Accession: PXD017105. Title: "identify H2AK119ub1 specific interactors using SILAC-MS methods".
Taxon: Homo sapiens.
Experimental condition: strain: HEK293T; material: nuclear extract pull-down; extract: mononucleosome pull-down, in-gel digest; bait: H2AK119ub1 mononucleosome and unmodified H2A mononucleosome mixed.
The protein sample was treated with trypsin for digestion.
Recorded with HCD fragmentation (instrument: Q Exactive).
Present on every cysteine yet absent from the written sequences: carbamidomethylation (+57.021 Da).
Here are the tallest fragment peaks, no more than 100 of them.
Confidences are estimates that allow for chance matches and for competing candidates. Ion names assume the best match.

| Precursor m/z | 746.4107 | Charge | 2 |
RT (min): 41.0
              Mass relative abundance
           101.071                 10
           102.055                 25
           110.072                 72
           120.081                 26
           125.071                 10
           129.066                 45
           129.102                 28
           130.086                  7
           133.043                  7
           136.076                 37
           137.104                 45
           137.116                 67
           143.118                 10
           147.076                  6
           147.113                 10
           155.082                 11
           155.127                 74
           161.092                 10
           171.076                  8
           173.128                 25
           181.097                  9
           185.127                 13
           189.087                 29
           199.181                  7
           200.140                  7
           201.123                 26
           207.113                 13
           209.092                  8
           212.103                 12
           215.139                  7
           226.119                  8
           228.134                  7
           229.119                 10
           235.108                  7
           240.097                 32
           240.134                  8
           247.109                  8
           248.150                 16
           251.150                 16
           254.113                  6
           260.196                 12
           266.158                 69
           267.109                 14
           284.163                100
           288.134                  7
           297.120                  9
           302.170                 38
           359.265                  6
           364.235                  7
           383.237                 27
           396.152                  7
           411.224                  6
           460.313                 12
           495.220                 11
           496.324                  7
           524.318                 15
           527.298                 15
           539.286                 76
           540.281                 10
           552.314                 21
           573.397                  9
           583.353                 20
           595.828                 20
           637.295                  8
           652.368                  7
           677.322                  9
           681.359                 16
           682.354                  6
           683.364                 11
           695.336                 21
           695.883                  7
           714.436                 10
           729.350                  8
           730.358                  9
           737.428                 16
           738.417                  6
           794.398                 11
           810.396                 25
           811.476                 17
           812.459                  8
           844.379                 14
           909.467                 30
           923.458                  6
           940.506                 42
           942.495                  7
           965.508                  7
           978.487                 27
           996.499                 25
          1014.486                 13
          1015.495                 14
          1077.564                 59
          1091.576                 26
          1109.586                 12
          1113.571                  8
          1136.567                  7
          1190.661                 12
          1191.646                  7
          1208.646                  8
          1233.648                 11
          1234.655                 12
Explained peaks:
m/z 155.127: y(1)
m/z 383.237: y(3)
m/z 496.324: y(4)
m/z 583.353: y(5)
m/z 940.506: y(8)
m/z 1077.564: y(9)
m/z 539.286: y(9)^2
m/z 1190.661: y(10)
m/z 595.828: y(10)^2
m/z 652.368: y(11)^2
m/z 695.883: y(12)^2
m/z 189.087: b(2)
m/z 302.170: b(3)
m/z 552.314: b(5)
m/z 681.359: b(6)
m/z 810.396: b(7)
m/z 909.467: b(8)
m/z 996.499: b(9)
m/z 1109.586: b(10)
m/z 1208.646: b(11)
m/z 137.116: y(1)-H2O
m/z 266.158: y(2)-H2O
m/z 171.076: b(2)-H2O
m/z 284.163: b(3)-H2O
m/z 978.487: b(9)-H2O
m/z 1091.576: b(10)-H2O
m/z 161.092: a(2)
m/z 524.318: a(5)
m/z 173.128: int(SL-CO)
m/z 201.123: int(SL)
m/z 229.119: int(EV)
m/z 251.150: int(LH)
m/z 267.109: int(HE)
m/z 364.235: int(LLH)
m/z 396.152: int(HEE)
m/z 495.220: int(HEEV)
m/z 102.055: Imm-E
m/z 110.072: Imm-H
Peptide matches:
* TSLLHEEVSLVEK(+8.01) (prob. 99%)
Formula: C59[13C]6H110N14[15N]2O23
Error: -0.2 ppm
Explained intensity: 59%
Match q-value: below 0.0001
Source protein: TATA box-binding protein-associated factor RNA polymerase I subunit B (TAF1B, Q53T94)
Protein's organism: Homo sapiens
Neutral mass: 1490.807 Da
Order taken from the database: none